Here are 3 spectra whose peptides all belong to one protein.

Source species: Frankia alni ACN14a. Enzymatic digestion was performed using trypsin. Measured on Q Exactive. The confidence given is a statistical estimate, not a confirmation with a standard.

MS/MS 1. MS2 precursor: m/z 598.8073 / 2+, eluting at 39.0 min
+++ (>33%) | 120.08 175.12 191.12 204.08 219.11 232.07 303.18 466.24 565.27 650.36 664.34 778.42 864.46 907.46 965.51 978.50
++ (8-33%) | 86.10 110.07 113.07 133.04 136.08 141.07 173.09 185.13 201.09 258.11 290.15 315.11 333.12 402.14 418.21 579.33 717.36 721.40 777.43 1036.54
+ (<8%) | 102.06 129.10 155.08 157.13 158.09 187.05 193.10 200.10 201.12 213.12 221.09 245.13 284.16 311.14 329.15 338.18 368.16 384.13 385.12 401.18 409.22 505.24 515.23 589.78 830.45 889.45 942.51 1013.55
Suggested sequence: AFAEGAALGAYR
Confidence in the match: near certain
Not ruled out: none found
What each peak is:
imm L/I 86.10
imm E 102.06
imm F 120.08
imm Y 136.08
internal AL-CO 157.13
y1-NH3 158.09
internal AE-CO 173.09
y1 175.12
internal AL 185.13
a2 191.12
internal GAA 200.10
internal AE 201.09
b2 219.11
internal AEG 258.11
b3 290.15
internal AEGA 329.15
y2 338.18
b4-H2O 401.18
y3 409.22
y4 466.24
y5 579.33
y6 650.36
y7 721.40
y8 778.42
y9-H2O 889.45
y9 907.46
y10 978.50
Likely interfering peptide: C(cam)ATSLVFDGAR (2+, m/z 598.79): b2 232.07, y3 303.18, b3 333.12, y4 418.21, y5 565.27, y6 664.34, y7 777.43, y8 864.46, y9 965.51, y10 1036.54

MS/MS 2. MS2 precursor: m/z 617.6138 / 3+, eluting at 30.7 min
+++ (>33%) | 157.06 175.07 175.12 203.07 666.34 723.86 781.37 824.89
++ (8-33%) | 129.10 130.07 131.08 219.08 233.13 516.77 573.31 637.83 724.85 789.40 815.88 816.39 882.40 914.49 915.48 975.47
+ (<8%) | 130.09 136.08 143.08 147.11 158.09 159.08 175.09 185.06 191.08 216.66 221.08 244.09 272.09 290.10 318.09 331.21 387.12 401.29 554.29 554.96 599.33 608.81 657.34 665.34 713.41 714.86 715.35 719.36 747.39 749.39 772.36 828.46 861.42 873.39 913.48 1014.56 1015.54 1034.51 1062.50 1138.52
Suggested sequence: SDSDDGEISRGGTGWGVR
Confidence in the match: near certain
Not ruled out: none found
What each peak is:
internal GT-CO 131.08
y1-NH3 158.09
internal GT 159.08
a2 175.07
y1 175.12
b2-H2O 185.06
b2 203.07
b3-H2O 272.09
b3 290.10
internal DSD 318.09
y3 331.21
b4-H2O 387.12
y10++ 516.77
y11++ 573.31
y12++ 637.83
y13++ 666.34
y14-H2O++ 714.86
y7-NH3 715.35
y14++ 723.86
y15++ 781.37
y8 789.40
y16-H2O++ 815.88
y16-NH3++ 816.39
y16++ 824.89
y17-H2O++ 873.39
y17++ 882.40

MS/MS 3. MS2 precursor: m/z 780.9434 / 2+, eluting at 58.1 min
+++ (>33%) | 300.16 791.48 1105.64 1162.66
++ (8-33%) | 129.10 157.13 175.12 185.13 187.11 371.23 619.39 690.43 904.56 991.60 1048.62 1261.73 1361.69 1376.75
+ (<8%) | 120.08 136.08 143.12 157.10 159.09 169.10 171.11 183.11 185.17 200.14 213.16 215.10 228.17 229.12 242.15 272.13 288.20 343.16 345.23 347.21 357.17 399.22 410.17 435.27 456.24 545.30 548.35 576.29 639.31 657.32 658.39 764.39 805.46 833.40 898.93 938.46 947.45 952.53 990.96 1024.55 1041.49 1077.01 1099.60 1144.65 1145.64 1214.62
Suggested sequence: ALDVGGGSITAALFLR
Confidence in the match: near certain
Not ruled out: none found
What each peak is:
imm F 120.08
internal VG-CO 129.10
internal VG 157.10
a2 157.13
y1 175.12
b2 185.13
internal DV-CO 187.11
internal DV 215.10
internal LD 229.12
internal DVG 272.13
y2 288.20
b3 300.16
a4 371.23
b4 399.22
y3 435.27
b5 456.24
y4 548.35
y5 619.39
b8-H2O 639.31
b8 657.32
y6 690.43
y7 791.48
y8 904.56
y9 991.60
y10 1048.62
y11 1105.64
y12-H2O 1144.65
y12-NH3 1145.64
y12 1162.66
y13 1261.73
y14 1376.75

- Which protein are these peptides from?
  Probable cytosol aminopeptidase (pepA, Q0RCV5).

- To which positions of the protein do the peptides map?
  AFAEGAALGAYR (144-155), ALDVGGGSITAALFLR (544-559), SDSDDGEISRGGTGWGVR (578-595).

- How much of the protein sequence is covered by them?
  Residues covered: 46; residues in the protein: 619; coverage: 7%.